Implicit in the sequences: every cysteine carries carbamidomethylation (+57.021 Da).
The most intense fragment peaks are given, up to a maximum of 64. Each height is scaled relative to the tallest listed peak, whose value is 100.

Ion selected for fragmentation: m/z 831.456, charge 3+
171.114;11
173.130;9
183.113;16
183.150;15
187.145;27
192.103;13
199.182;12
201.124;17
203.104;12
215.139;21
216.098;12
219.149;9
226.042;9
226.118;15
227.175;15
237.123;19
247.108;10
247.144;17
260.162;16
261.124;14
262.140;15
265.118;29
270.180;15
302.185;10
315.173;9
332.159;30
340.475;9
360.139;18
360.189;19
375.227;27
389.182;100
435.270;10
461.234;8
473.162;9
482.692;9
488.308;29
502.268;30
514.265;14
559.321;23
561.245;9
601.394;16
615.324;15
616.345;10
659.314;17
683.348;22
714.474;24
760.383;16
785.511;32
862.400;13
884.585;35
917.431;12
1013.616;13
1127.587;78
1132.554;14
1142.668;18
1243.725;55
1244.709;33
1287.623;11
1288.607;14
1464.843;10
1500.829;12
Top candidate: YTITATNNIGTVTEEVAIIILDK (prob. 0.99)
Share of listed intensity explained: 34%
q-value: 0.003
Organism: Danio rerio
Peaks accounted for:
171.114;11 "unknown"
173.130;9 "unknown"
183.113;16 "unknown"
183.150;15 "unknown"
187.145;27 "unknown"
192.103;13 "unknown"
199.182;12 "unknown"
201.124;17 "unknown"
203.104;12 "unknown"
215.139;21 "unknown"
216.098;12 "unknown"
219.149;9 "unknown"
226.042;9 "unknown"
226.118;15 "unknown"
227.175;15 "unknown"
237.123;19 "a2"
247.108;10 "b2-H2O"
247.144;17 "unknown"
260.162;16 "unknown"
261.124;14 "unknown"
262.140;15 "y2"
265.118;29 "b2"
270.180;15 "unknown"
302.185;10 "unknown"
315.173;9 "unknown"
332.159;30 "unknown"
340.475;9 "unknown"
360.139;18 "internal-TEE"
360.189;19 "b3-H2O"
375.227;27 "y3"
389.182;100 "unknown"
435.270;10 "unknown"
461.234;8 "b4-H2O"
473.162;9 "unknown"
482.692;9 "unknown"
488.308;29 "y4"
502.268;30 "unknown"
514.265;14 "unknown"
559.321;23 "unknown"
561.245;9 "unknown"
601.394;16 "y5"
615.324;15 "unknown"
616.345;10 "unknown"
659.314;17 "unknown"
683.348;22 "unknown"
714.474;24 "y6"
760.383;16 "unknown"
785.511;32 "y7"
862.400;13 "b8-NH3"
884.585;35 "y8"
917.431;12 "unknown"
1013.616;13 "y9"
1127.587;78 "unknown"
1132.554;14 "b11-H2O"
1142.668;18 "y10"
1243.725;55 "y11"
1244.709;33 "unknown"
1287.623;11 "unknown"
1288.607;14 "unknown"
1464.843;10 "unknown"
1500.829;12 "y14"

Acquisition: The biological material was derived from Danio rerio. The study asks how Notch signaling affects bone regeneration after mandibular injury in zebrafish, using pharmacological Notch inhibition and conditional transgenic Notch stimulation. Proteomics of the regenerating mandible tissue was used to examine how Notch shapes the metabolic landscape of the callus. Recorded for this sample: material: regenerating mandible tissue. Proteolysis was carried out with trypsin. For these measurements the instrument was Q Exactive HF. Note that fragments of known charge are reported as if singly charged.